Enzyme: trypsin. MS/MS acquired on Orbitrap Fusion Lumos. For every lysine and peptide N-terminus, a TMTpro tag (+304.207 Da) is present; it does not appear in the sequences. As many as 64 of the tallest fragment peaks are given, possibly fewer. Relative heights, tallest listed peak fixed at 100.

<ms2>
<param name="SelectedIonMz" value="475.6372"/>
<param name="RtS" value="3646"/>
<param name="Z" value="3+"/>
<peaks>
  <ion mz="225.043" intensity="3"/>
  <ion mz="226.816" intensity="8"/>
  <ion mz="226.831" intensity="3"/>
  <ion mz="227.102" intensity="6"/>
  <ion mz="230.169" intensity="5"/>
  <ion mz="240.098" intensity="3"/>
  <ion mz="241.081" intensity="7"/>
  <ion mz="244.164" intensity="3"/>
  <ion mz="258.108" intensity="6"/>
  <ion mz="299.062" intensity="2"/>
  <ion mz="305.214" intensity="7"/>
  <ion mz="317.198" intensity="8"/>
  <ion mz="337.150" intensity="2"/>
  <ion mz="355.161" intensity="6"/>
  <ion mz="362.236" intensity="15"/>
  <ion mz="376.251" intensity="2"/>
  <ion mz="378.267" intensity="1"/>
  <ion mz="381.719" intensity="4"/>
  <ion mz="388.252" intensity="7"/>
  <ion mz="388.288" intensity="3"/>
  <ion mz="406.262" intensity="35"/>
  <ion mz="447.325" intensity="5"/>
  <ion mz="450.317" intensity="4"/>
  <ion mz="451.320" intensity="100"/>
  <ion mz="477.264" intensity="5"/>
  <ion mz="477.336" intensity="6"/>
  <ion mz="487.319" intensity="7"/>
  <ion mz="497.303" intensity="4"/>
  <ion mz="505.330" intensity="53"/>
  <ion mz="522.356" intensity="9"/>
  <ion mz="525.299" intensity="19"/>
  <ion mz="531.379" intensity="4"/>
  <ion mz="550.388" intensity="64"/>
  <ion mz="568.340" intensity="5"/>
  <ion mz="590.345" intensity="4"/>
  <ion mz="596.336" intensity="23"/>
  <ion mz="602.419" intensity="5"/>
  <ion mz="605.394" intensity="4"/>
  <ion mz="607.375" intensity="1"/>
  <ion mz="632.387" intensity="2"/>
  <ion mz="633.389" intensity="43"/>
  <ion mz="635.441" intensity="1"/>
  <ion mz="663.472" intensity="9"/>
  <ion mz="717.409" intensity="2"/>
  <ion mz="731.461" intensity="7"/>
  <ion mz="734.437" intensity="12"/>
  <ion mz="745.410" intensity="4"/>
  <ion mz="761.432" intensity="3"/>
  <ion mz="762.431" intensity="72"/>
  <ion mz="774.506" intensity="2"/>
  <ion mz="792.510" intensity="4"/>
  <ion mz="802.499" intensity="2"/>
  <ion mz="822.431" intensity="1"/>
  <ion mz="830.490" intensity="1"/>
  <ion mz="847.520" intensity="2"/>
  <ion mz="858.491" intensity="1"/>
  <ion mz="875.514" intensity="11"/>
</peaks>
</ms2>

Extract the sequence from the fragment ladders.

Precursor record: m/z 475.6372 | charge 3+ | neutral mass 1423.890 Da.

Here is the y series, read from the C-terminus and starting from water plus a proton (19.018):
y1 451.320: +432.302 = K(+304.21)
y2 550.388: +99.068 = V
y3 663.472: +113.084 = L/I
y4 792.510: +129.038 = E
The last y ion falls 632.39 short of MH+, which corresponds to a gap of unknown composition

b fragments, read from the N-terminus, starting with one proton (1.007):
b1 406.262: +405.255 = T with the terminal +304.21
b2 505.330: +99.068 = V
b3 633.389: +128.059 = Q
b4 762.431: +129.042 = E
b5 875.514: +113.083 = L/I
From the end of the b ladder to the whole peptide (MH+, less water): 531.37 = a gap that may be K(+304.21) + V (this step gives no order)

Result: TVQELVK, 1423.890 Da (calculated). The mass differences alone cannot distinguish L from I.

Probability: 99%
Fragment matches: internal QE-H2O 240.10, internal QE 258.11, tag ion 305.21, a1 378.27, y4-NH3++ 388.25, b1 406.26, y1 451.32, a2 477.34, b2-H2O 487.32, b2 505.33, y2 550.39, a3 605.39, b3 633.39, y3 663.47, a4 734.44, b4-NH3 745.41, b4 762.43, y4-H2O 774.51, y4 792.51, a5 847.52, b5-NH3 858.49, b5 875.51